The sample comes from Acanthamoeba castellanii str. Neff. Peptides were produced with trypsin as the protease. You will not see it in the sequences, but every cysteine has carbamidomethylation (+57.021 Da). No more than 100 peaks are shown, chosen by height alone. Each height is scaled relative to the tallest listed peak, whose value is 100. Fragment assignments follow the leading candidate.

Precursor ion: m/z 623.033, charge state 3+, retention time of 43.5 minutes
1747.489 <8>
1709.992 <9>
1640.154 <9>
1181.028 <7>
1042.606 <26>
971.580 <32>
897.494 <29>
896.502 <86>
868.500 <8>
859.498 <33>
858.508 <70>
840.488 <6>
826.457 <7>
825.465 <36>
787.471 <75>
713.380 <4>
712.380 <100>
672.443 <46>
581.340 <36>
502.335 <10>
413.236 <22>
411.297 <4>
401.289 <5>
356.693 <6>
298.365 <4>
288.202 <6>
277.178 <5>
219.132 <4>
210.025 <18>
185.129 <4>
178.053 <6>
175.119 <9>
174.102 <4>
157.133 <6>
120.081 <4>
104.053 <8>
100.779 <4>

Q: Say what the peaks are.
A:
y1	175.119
y2	288.202
y3	401.289
y4	502.335
y6	672.443
y7	787.471
y8	858.508
y9	971.580
b5	581.340
b6	712.380
b6²⁺	356.693
b7	825.465
b7²⁺	413.236
b8	896.502
y8-H2O	840.488
internal-LA-CO	157.133
internal-LA	185.129
immonium M	104.053
b6 iso1	713.380

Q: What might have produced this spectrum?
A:
#1 RVEPVMLAIADGLTLLR, probability 0.99

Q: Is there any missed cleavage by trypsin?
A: 1 altogether: after R1.